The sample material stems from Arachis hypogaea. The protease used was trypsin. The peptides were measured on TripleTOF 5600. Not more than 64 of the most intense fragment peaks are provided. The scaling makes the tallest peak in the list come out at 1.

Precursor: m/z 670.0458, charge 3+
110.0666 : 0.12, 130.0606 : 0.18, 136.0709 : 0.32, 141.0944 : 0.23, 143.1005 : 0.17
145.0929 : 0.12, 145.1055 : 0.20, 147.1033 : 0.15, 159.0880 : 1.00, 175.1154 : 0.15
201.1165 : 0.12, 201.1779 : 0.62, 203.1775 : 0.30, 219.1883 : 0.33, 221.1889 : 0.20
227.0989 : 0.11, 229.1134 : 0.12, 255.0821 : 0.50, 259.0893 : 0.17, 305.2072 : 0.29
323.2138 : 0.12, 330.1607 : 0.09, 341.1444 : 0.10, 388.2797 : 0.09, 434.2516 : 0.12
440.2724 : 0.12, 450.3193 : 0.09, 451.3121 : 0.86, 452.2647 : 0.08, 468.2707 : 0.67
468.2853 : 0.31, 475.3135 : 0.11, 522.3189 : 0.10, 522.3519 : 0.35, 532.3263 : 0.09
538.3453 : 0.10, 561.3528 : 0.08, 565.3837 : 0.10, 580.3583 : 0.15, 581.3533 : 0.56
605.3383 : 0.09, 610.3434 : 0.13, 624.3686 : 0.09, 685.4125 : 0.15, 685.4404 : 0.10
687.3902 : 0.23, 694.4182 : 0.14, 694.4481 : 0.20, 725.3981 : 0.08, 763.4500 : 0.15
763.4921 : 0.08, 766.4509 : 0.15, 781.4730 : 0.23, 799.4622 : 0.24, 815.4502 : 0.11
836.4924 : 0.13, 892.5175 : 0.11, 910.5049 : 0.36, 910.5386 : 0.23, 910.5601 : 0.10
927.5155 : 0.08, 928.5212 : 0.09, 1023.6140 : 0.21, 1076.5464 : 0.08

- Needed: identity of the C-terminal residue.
  K = lysine.

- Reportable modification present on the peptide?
  Yes, the peptide is modified: an iTRAQ 8-plex tag on the N-terminus and an iTRAQ 8-plex tag on K11.

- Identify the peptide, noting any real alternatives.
  (itraq8)-YIISEIWNYAK(itraq8)
Conf.: 99%

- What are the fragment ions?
  159.0880 immonium W | 451.3121 y(1) | 468.2707 b(1) | 581.3533 b(2) | 910.5049 b(5) | 522.3519 y(2) | 799.4622 y(4) | 781.4730 b(4) | 1023.6140 b(6) | 694.4481 b(3) | 763.4500 b(4)-H2O | 685.4125 y(3) | 440.2724 a(1) | 892.5175 b(5)-H2O | 605.3383 y(7)-H2O^2 | 330.1607 internal ISE

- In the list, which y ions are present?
  y1, y2, y3 and y4.

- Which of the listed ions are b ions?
  b1, b2, b3, b4, b5 and b6.

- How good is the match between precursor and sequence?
  We calculate m/z 670.0503, so the error is -6.7 ppm.

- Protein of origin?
  XS domain-containing protein (Ahy_A03g011363, A0A445DQL1), residues 529 to 539.